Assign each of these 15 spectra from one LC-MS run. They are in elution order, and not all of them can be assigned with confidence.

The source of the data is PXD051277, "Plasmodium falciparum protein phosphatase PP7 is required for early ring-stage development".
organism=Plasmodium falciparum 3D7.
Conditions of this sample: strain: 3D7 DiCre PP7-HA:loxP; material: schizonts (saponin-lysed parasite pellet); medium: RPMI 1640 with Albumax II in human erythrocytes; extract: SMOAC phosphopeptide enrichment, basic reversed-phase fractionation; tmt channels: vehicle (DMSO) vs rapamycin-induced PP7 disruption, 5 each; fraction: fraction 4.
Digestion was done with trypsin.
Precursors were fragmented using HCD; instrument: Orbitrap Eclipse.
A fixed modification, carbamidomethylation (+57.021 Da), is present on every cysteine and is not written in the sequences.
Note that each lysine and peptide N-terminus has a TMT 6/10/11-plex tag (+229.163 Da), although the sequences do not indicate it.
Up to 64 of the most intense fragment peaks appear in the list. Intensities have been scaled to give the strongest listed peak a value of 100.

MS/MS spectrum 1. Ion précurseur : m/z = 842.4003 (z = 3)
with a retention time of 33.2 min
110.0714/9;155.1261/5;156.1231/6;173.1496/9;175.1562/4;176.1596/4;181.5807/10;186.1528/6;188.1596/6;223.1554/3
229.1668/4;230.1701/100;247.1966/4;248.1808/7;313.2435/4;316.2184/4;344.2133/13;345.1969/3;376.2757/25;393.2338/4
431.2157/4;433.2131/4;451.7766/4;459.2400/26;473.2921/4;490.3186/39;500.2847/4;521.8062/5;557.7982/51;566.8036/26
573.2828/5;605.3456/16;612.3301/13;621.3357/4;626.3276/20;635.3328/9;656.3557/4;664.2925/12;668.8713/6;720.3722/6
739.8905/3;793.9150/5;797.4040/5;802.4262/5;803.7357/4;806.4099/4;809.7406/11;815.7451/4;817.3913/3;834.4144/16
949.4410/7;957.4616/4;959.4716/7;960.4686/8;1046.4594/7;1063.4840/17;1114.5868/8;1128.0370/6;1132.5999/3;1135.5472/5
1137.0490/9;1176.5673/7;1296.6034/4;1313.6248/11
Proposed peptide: NDNKS(ph)DHINDNDDNK - confident
Calculated mass: 2524.1800 Da
Fragment ions: 230.1701 -> whole tag, 557.7982 -> b6-H3PO4++, 490.3186 -> y2+, 459.2400 -> b2+, 376.2757 -> y1+, 626.3276 -> b7-H3PO4++, 1063.4840 -> y7+, 605.3456 -> y3+, 834.4144 -> y5+, 344.2133 -> b1+, 1313.6248 -> y9+, 809.7406 -> precursor-H3PO4+++, 110.0714 -> Imm-H, 1114.5868 -> b6-H3PO4+, 949.4410 -> y6+, 1046.4594 -> y7-NH3+, 1176.5673 -> y8+, 720.3722 -> y4+, 573.2828 -> b3+, 797.4040 -> b10-H3PO4++, 500.2847 -> b5-H3PO4++, 473.2921 -> y2-NH3+, 316.2184 -> a1+, 1296.6034 -> y9-NH3+, 739.8905 -> b9-H3PO4++, 817.3913 -> y5-NH3+

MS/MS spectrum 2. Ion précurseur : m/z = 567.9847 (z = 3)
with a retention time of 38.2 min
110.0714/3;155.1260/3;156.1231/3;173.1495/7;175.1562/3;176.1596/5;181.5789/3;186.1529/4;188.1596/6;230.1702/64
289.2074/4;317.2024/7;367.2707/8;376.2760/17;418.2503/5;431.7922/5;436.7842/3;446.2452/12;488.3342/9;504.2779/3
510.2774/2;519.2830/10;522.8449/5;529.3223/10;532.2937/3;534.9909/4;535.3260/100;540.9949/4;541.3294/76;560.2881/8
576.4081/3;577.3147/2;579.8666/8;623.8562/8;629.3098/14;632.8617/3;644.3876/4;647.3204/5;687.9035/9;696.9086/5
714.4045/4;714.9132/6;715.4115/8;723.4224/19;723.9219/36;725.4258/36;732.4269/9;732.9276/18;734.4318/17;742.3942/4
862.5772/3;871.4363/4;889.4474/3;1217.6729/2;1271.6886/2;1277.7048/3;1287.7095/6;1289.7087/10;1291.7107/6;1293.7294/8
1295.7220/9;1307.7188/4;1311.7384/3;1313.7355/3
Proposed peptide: SENS(ph)IEKK - confident
Calculated mass: 1700.9319 Da
Fragment ions: 535.3260 -> precursor-H3PO4+++, 230.1702 -> whole tag, 376.2760 -> y1+, 629.3098 -> b4-H3PO4+, 446.2452 -> b2+, 488.3342 -> y4++, 367.2707 -> y2++, 579.8666 -> y6-H3PO4++, 560.2881 -> b3+, 317.2024 -> b1+, 418.2503 -> a2+, 431.7922 -> y3++, 522.8449 -> y5-H3PO4++, 871.4363 -> b6-H3PO4+, 742.3942 -> b5-H3PO4+, 644.3876 -> y7-H3PO4++, 289.2074 -> a1+, 532.2937 -> a3+, 862.5772 -> y3+

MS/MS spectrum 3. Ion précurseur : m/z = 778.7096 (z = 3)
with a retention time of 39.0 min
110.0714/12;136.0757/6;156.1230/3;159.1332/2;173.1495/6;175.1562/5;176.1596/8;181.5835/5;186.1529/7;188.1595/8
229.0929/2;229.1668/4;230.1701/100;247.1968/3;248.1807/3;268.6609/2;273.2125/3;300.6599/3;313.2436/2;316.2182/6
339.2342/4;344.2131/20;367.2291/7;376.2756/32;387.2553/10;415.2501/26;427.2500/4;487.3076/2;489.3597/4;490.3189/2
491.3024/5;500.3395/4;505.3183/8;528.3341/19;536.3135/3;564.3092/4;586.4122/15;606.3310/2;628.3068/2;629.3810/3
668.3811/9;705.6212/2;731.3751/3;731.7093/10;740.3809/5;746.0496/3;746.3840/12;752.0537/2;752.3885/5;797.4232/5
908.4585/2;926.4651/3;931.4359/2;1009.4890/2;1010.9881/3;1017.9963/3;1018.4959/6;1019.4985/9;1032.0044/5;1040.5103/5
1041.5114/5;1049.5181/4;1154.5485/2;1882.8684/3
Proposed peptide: NAITS(ph)NNRNNEEYEK - confident
Calculated mass: 2333.1055 Da
Fragment ions: 230.1701 -> whole tag, 376.2756 -> y1+, 415.2501 -> b2+, 344.2131 -> b1+, 528.3341 -> b3+, 387.2553 -> a2+, 668.3811 -> y3+, 505.3183 -> y2+, 136.0757 -> Imm-Y, 316.2182 -> a1+, 1041.5114 -> y6+ iso1, 1040.5103 -> y6+, 797.4232 -> y4+, 500.3395 -> a3+, 926.4651 -> y5+, 629.3810 -> b4+, 746.0496 -> precursor-H3PO4+++, 908.4585 -> y5-H2O+, 1154.5485 -> y7+, 487.3076 -> y2-H2O+

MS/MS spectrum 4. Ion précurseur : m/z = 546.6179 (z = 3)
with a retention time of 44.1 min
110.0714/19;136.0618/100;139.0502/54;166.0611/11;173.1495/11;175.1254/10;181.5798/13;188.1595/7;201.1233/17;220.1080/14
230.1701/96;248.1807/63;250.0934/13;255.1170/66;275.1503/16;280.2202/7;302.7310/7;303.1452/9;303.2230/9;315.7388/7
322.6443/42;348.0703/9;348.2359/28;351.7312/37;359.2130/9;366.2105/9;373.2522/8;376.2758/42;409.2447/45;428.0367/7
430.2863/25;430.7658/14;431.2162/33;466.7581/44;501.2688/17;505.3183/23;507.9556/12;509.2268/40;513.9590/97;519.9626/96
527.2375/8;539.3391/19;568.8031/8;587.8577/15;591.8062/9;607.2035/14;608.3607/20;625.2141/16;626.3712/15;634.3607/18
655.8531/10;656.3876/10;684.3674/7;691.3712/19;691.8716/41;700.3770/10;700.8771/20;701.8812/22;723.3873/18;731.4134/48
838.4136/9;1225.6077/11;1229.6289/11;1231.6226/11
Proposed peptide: KDDDS(ph)YK - probable
Calculated mass: 1636.8318 Da
Fragment ions: 513.9590 -> precursor-H3PO4+++, 230.1701 -> whole tag, 409.2447 -> b3++, 466.7581 -> b4++, 376.2758 -> y1+, 351.7312 -> b2++, 608.3607 -> y3-H3PO4+, 539.3391 -> y2+, 723.3873 -> y4-H3PO4+, 501.2688 -> b5-H3PO4++, 838.4136 -> y5-H3PO4+

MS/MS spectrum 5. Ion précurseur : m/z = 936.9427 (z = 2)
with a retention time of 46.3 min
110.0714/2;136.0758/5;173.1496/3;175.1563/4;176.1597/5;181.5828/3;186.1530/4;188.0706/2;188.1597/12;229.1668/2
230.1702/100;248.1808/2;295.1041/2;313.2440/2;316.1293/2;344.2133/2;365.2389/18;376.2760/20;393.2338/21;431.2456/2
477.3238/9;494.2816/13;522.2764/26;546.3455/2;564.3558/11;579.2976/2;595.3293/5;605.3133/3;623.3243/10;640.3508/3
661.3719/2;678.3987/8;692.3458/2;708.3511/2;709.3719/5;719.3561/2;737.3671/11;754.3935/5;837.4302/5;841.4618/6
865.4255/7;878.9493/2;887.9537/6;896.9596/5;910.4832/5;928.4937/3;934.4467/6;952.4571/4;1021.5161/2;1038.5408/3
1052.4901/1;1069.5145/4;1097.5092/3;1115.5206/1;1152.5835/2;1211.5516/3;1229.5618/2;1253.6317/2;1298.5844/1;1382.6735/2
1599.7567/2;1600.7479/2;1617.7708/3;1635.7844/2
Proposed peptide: YETNQS(ph)YNSTK - confident
Calculated mass: 1871.8708 Da
Fragment ions: 230.1702 -> whole tag, 522.2764 -> b2+, 393.2338 -> b1+, 376.2760 -> y1+, 365.2389 -> a1+, 494.2816 -> a2+, 737.3671 -> b4+, 564.3558 -> y3+, 623.3243 -> b3+, 477.3238 -> y2+, 678.3987 -> y4+, 865.4255 -> b5+, 887.9537 -> precursor-H3PO4++, 934.4467 -> b6-H3PO4+, 841.4618 -> y5+, 595.3293 -> a3+, 709.3719 -> a4+, 910.4832 -> y6-H3PO4+, 136.0758 -> Imm-Y, 837.4302 -> a5+, 1211.5516 -> b8-H3PO4+, 1097.5092 -> b7-H3PO4+, 1038.5408 -> y7-H3PO4+, 605.3133 -> b3-H2O+, 661.3719 -> y4-NH3+, 719.3561 -> b4-H2O+, 1253.6317 -> y9-H3PO4+, 546.3455 -> y3-H2O+, 1382.6735 -> y10-H3PO4+, 1152.5835 -> y8-H3PO4+, 1298.5844 -> b9-H3PO4+

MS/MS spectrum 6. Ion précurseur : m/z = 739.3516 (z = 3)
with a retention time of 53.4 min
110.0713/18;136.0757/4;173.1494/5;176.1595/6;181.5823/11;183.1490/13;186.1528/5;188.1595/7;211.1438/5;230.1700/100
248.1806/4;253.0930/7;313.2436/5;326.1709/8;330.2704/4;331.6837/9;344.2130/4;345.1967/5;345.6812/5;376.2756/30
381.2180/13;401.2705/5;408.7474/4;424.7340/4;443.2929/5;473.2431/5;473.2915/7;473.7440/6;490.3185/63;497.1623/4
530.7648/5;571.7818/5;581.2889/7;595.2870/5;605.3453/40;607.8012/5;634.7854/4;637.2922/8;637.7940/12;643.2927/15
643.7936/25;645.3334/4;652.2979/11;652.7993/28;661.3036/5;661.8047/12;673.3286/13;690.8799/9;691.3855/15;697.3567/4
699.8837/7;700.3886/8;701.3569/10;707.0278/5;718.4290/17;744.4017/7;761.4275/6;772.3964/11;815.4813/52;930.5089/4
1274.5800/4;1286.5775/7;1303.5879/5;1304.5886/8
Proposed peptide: GRCSVSS(ph)NEDPLDNK - possible; else GRCSVS(ph)SNEDPLDNK - possible
Fragment ions, taking the likeliest candidate: 230.1700 -> whole tag, 490.3185 -> y2+, 815.4813 -> y5+, 605.3453 -> y3+, 376.2756 -> y1+, 718.4290 -> y4+, 673.3286 -> b4-NH3+, 652.2979 -> b10-H3PO4++, 772.3964 -> b5-NH3+, 326.1709 -> internal-DPL, 473.2915 -> y2-NH3+, 473.7440 -> b7-H3PO4++ iso1, 345.6812 -> b4++, 473.2431 -> b7-H3PO4++, 443.2929 -> b2+, 1303.5879 -> b10-H3PO4+, 930.5089 -> y6+

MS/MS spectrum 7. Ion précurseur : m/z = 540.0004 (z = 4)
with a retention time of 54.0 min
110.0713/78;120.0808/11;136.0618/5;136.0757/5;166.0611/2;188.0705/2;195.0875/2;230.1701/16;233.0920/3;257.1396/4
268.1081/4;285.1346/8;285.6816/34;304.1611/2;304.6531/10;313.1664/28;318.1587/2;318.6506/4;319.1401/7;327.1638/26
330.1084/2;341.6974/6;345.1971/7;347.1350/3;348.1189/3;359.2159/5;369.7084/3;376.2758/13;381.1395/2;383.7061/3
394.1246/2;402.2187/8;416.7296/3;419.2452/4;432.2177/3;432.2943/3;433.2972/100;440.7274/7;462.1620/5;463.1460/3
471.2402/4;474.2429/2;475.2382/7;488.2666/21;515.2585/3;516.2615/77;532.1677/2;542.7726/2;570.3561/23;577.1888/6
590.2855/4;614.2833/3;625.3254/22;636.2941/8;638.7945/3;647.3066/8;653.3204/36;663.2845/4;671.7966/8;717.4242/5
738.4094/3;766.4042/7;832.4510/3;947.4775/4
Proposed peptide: DGNHINS(ph)YDDFHGK - confident
Calculated mass: 2155.9730 Da
Fragment ions: 433.2972 -> y2+, 110.0713 -> Imm-H, 516.2615 -> b3+, 653.3204 -> b4+, 285.6816 -> y3++, 327.1638 -> b4++, 570.3561 -> y3+, 625.3254 -> a4+, 488.2666 -> a3+, 230.1701 -> whole tag, 376.2758 -> y1+, 120.0808 -> Imm-F, 636.2941 -> b4-NH3+, 647.3066 -> y9-H3PO4++, 402.2187 -> b2+, 671.7966 -> b10-H3PO4++, 285.1346 -> internal-FH, 766.4042 -> b5+, 440.7274 -> b6++, 475.2382 -> b7-H3PO4++, 345.1971 -> b1+, 359.2159 -> y4++, 136.0757 -> Imm-Y, 717.4242 -> y4+, 590.2855 -> y8-H3PO4++, 318.6506 -> b4-NH3++, 257.1396 -> internal-FH-CO, 947.4775 -> y6+, 614.2833 -> b9-H3PO4++, 383.7061 -> b5++, 416.7296 -> y5++, 432.2177 -> b6-NH3++, 832.4510 -> y5+, 738.4094 -> a5+, 474.2429 -> y6++, 318.1587 -> b4-H2O++, 195.0875 -> internal-HG, 394.1246 -> internal-YDD

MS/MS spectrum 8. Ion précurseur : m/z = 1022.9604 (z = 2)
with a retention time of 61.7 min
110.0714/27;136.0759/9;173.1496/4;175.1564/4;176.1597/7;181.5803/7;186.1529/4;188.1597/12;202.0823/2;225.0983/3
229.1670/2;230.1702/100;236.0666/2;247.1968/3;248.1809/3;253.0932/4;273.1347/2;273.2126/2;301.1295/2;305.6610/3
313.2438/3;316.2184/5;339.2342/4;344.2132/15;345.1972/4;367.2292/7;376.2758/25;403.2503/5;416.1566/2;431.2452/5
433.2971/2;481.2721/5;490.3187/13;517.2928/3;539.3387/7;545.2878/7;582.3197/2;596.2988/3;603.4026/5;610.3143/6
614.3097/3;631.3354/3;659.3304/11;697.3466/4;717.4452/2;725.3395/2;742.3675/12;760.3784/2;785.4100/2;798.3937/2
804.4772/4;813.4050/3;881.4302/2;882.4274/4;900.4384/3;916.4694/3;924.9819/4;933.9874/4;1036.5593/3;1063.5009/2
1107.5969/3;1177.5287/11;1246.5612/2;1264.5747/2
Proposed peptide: NSNNT(ph)ASYS(ph)NINK - likely; else NSNNT(ph)AS(ph)YSNINK - unlikely; else NSNNTAS(ph)Y(ph)SNINK - unlikely
Fragment ions, taking the likeliest candidate: 230.1702 -> whole tag, 376.2758 -> y1+, 344.2132 -> b1+, 490.3187 -> y2+, 742.3675 -> b5-H3PO4+, 659.3304 -> b4+, 136.0759 -> Imm-Y, 545.2878 -> b3+, 431.2452 -> b2+, 316.2184 -> a1+, 603.4026 -> y3+, 403.2503 -> a2+, 813.4050 -> b6-H3PO4+, 1107.5969 -> y8-H3PO4+, 631.3354 -> a4+, 900.4384 -> b7-H3PO4+, 517.2928 -> a3+, 1036.5593 -> y7-H3PO4+, 717.4452 -> y4+, 1063.5009 -> b8-H3PO4+

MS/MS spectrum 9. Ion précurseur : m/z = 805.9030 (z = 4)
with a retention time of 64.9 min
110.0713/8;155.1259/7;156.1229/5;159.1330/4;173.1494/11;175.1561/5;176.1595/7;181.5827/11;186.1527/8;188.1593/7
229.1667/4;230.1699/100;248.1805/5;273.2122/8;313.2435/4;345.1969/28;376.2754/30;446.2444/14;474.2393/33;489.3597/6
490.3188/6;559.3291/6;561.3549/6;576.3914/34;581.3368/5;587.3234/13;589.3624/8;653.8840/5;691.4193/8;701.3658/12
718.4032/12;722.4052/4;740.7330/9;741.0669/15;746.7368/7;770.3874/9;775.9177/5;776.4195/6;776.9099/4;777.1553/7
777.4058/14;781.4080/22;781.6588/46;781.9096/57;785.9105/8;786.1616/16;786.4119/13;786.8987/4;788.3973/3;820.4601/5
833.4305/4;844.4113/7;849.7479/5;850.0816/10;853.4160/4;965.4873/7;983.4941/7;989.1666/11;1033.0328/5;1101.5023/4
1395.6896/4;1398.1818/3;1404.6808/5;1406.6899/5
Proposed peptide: DEINSS(ph)NEKDDEEKEDSLK - probable; else DEINS(ph)SNEKDDEEKEDSLK - unlikely
Calculated mass: 3219.5843 Da
Fragment ions, taking the likeliest candidate: 230.1699 -> whole tag, 781.9096 -> precursor-H3PO4++++ iso2, 781.6588 -> precursor-H3PO4++++ iso1, 576.3914 -> y3+, 474.2393 -> b2+, 376.2754 -> y1+, 345.1969 -> b1+, 781.4080 -> precursor-H3PO4++++, 446.2444 -> a2+, 587.3234 -> b3+, 718.4032 -> y8++, 701.3658 -> b4+, 770.3874 -> b5-H2O+, 691.4193 -> y4+, 589.3624 -> y6++, 844.4113 -> b11-H3PO4++, 559.3291 -> a3+, 776.4195 -> y9++ iso1, 489.3597 -> y2+, 775.9177 -> y9++, 653.8840 -> y7++, 820.4601 -> y5+, 833.4305 -> y10++, 786.8987 -> b10-H3PO4++, 788.3973 -> b5+

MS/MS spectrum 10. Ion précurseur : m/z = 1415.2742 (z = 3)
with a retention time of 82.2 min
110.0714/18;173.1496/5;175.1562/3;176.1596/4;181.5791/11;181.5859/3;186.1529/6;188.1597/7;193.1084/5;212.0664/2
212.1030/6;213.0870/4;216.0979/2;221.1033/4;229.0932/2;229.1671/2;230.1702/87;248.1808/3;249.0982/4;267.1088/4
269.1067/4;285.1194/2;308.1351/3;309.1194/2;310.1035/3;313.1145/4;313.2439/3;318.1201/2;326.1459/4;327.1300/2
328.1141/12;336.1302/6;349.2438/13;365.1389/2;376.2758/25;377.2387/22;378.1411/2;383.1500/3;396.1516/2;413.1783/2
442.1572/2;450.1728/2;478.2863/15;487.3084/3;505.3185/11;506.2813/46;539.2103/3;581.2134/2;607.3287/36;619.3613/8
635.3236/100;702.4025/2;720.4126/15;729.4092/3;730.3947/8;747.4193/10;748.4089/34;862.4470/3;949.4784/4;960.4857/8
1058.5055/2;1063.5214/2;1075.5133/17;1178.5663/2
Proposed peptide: FEEIPDDPNNSLDNTENSEHMNT(ph)NNNSDQNEK - unlikely; else FEEIPDDPNNS(ph)LDNTENSEHMNTNNNSDQNEK - unlikely; else FEEIPDDPNNSLDNTENS(ph)EHMNTNNNSDQNEK - unlikely; else FEEIPDDPNNSLDNT(ph)ENSEHMNTNNNSDQNEK - unlikely
Fragment ions, taking the likeliest candidate: 635.3236 -> b3+, 230.1702 -> whole tag, 506.2813 -> b2+, 607.3287 -> a3+, 748.4089 -> b4+, 376.2758 -> y1+, 377.2387 -> b1+, 110.0714 -> Imm-H, 1075.5133 -> b7+, 478.2863 -> a2+, 720.4126 -> a4+, 349.2438 -> a1+, 328.1141 -> internal-PDD, 505.3185 -> y2+, 747.4193 -> y4+, 619.3613 -> y3+, 960.4857 -> b6+, 730.3947 -> b4-H2O+, 212.1030 -> internal-PN, 249.0982 -> internal-EH-H2O, 269.1067 -> internal-HM, 949.4784 -> y6+, 213.0870 -> internal-PD, 326.1459 -> internal-PNN, 267.1088 -> internal-EH, 862.4470 -> y5+, 487.3084 -> y2-H2O+, 539.2103 -> internal-PDDPN, 729.4092 -> y4-H2O+, 383.1500 -> internal-HMN, 1063.5214 -> y7+, 229.0932 -> internal-NN, 413.1783 -> internal-PNNS, 216.0979 -> internal-NT, 327.1300 -> internal-DPN, 442.1572 -> internal-DDPN

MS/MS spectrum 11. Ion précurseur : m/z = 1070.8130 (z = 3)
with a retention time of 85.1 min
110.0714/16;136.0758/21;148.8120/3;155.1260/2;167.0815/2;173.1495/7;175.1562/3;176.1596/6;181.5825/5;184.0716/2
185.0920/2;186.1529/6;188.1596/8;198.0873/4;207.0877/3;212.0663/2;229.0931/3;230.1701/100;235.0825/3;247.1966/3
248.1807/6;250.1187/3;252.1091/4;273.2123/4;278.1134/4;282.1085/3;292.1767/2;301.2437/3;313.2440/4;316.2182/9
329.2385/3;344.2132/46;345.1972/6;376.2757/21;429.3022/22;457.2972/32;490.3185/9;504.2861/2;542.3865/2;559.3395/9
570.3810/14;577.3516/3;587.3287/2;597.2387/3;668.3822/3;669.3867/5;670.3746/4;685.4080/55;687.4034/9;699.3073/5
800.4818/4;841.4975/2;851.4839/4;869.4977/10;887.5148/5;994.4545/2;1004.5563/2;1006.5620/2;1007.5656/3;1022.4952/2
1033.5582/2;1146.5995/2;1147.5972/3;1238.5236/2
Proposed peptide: NIIDPSYNY(ph)NNNNENHSLQS(ph)NK - likely; else NIIDPSY(ph)NYNNNNENHSLQS(ph)NK - unlikely; else NIIDPSYNY(ph)NNNNENHS(ph)LQSNK - unlikely
Fragment ions, taking the likeliest candidate: 230.1701 -> whole tag, 685.4080 -> b4+, 344.2132 -> b1+, 457.2972 -> b2+, 429.3022 -> a2+, 376.2757 -> y1+, 136.0758 -> Imm-Y, 110.0714 -> Imm-H, 570.3810 -> b3+, 869.4977 -> b6+, 490.3185 -> y2+, 316.2182 -> a1+, 687.4034 -> y4-H3PO4+, 559.3395 -> y3-H3PO4+, 887.5148 -> y6-H3PO4+, 278.1134 -> internal-YN, 800.4818 -> y5-H3PO4+, 851.4839 -> b6-H2O+, 252.1091 -> internal-NH, 229.0931 -> internal-NN, 668.3822 -> b4-NH3+, 250.1187 -> internal-YN-CO, 1147.5972 -> b8+ iso1, 841.4975 -> a6+, 167.0815 -> internal-PS-H2O, 185.0920 -> internal-PS, 1146.5995 -> b8+, 542.3865 -> a3+

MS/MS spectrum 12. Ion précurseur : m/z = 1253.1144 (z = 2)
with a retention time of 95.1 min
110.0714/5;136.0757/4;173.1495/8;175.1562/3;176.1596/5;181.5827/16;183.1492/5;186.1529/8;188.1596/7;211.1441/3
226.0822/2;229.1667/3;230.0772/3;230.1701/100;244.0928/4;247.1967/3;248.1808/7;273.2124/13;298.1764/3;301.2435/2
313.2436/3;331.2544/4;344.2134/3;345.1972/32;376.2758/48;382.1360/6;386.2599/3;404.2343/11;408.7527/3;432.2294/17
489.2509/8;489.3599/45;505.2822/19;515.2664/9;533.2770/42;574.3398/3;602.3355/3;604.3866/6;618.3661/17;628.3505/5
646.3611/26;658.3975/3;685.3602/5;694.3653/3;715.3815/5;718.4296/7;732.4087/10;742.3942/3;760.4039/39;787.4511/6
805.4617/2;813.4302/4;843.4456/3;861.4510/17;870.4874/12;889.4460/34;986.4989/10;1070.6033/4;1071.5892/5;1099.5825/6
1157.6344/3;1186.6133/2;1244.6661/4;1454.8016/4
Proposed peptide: DSTLNEPISS(ph)SLM(ox)SNDIK - possible; else DSTLNEPISSS(ph)LM(ox)SNDIK - unlikely; else DSTLNEPISSSLM(ox)S(ph)NDIK - unlikely
Fragment ions, taking the likeliest candidate: 230.1701 -> whole tag, 376.2758 -> y1+, 489.3599 -> y2+, 533.2770 -> b3+, 760.4039 -> b5+, 889.4460 -> b6+, 345.1972 -> b1+, 646.3611 -> b4+, 505.2822 -> a3+, 861.4510 -> a6+, 432.2294 -> b2+, 618.3661 -> a4+, 404.2343 -> a2+, 732.4087 -> a5+, 986.4989 -> b7+, 515.2664 -> b3-H2O+, 718.4296 -> y4+, 604.3866 -> y3+, 787.4511 -> y5-H2O+, 1099.5825 -> b8+, 183.1492 -> internal-PI-CO, 1071.5892 -> a8+, 628.3505 -> b4-H2O+, 244.0928 -> internal-NE, 298.1764 -> internal-PIS, 230.0772 -> internal-ND, 211.1441 -> internal-PI, 742.3942 -> b5-H2O+, 805.4617 -> y5+, 1186.6133 -> b9+, 226.0822 -> internal-NE-H2O

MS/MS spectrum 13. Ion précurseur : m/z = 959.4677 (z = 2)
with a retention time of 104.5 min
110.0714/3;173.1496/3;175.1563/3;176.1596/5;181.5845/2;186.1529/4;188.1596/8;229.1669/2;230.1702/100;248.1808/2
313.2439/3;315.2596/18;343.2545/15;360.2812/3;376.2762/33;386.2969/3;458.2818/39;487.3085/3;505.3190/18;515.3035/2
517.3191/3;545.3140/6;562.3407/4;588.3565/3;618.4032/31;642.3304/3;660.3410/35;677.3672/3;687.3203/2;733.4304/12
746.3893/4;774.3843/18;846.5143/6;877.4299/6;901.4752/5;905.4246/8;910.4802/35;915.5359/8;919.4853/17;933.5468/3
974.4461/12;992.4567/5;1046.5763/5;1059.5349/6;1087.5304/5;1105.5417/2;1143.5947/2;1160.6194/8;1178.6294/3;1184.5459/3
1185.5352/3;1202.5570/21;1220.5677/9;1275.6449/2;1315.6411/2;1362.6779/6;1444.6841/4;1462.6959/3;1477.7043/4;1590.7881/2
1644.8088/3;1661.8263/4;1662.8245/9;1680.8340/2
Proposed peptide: IDSDNMS(ph)IDIEK - confident
Calculated mass: 1916.9208 Da
Fragment ions: 230.1702 -> whole tag, 458.2818 -> b2+, 910.4802 -> precursor-H3PO4++, 660.3410 -> b4+, 376.2762 -> y1+, 618.4032 -> y3+, 1202.5570 -> b9-H3PO4+, 315.2596 -> a1+, 505.3190 -> y2+, 774.3843 -> b5+, 343.2545 -> b1+, 974.4461 -> b7-H3PO4+, 733.4304 -> y4+, 1160.6194 -> y8-H3PO4+, 915.5359 -> y6-H3PO4+, 905.4246 -> b6+, 1362.6779 -> y10-H3PO4+, 846.5143 -> y5+, 877.4299 -> a6+, 545.3140 -> b3+, 1087.5304 -> b8-H3PO4+, 1046.5763 -> y7-H3PO4+, 1477.7043 -> y11-H3PO4+, 746.3893 -> a5+, 1444.6841 -> b11-H3PO4+, 487.3085 -> y2-H2O+, 642.3304 -> b4-H2O+, 517.3191 -> a3+, 1315.6411 -> b10-H3PO4+, 687.3203 -> y9++, 1275.6449 -> y9-H3PO4+

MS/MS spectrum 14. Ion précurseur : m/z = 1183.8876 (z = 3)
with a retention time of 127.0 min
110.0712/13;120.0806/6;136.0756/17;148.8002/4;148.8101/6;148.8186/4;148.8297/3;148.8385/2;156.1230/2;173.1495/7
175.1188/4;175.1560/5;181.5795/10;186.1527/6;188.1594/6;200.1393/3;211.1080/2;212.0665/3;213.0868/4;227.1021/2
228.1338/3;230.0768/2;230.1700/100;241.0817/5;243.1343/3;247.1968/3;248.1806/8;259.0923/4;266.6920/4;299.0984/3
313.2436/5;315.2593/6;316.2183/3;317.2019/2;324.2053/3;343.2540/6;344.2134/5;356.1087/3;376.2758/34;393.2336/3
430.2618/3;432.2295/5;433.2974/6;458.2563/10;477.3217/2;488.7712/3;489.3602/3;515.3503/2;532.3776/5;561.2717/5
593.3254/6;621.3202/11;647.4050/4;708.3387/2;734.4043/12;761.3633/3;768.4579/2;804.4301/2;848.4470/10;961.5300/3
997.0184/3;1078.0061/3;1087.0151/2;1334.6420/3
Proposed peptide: NNYINIEEDVYYNSDIEQY(ph)VDDRK - possible; else NNYINIEEDVYYNS(ph)DIEQYVDDRK - unlikely; else NNYINIEEDVY(ph)YNSDIEQYVDDRK - unlikely; else NNYINIEEDVYY(ph)NSDIEQYVDDRK - unlikely
Fragment ions, taking the likeliest candidate: 230.1700 -> whole tag, 376.2758 -> y1+, 136.0756 -> Imm-Y, 734.4043 -> b4+, 621.3202 -> b3+, 848.4470 -> b5+, 458.2563 -> b2+, 593.3254 -> a3+, 532.3776 -> y2+, 344.2134 -> b1+, 266.6920 -> y2++, 647.4050 -> y3+, 430.2618 -> a2+, 961.5300 -> b6+, 316.2183 -> a1+, 1334.6420 -> b9+, 324.2053 -> y3++, 515.3503 -> y2-NH3+

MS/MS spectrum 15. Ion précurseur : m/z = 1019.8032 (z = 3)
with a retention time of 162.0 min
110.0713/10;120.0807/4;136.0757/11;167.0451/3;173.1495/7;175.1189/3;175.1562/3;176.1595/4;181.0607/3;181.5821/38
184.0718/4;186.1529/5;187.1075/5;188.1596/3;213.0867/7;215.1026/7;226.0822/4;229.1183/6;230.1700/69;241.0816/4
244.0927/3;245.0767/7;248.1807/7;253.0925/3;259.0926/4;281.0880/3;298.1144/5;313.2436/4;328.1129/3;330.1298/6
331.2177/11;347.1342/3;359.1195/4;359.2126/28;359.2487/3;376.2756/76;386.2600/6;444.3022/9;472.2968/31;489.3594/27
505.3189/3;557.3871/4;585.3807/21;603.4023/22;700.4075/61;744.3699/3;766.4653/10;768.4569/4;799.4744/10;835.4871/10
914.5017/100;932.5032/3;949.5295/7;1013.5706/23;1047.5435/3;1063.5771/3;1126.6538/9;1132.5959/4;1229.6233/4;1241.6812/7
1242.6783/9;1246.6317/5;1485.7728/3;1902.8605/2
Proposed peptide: EIIDVDVLDENMNS(ph)NNS(ph)YNIK - confident
Calculated mass: 3056.3857 Da
Fragment ions: 914.5017 -> b6+, 376.2756 -> y1+, 230.1700 -> whole tag, 700.4075 -> b4+, 472.2968 -> b2+, 359.2126 -> b1+, 489.3594 -> y2+, 1013.5706 -> b7+, 603.4023 -> y3+, 585.3807 -> b3+, 136.0757 -> Imm-Y, 331.2177 -> a1+, 799.4744 -> b5+, 766.4653 -> y4+, 835.4871 -> y5-H3PO4+, 1126.6538 -> b8+, 444.3022 -> a2+, 1242.6783 -> b9+ iso1, 1241.6812 -> b9+, 949.5295 -> y6-H3PO4+, 245.0767 -> internal-DE, 215.1026 -> internal-DV, 330.1298 -> internal-DVD, 229.1183 -> internal-ID, 187.1075 -> internal-DV-CO, 226.0822 -> internal-EN-H2O, 359.1195 -> internal-DEN, 557.3871 -> a3+, 244.0927 -> internal-EN, 1063.5771 -> y7-H3PO4+, 359.2487 -> y1-NH3+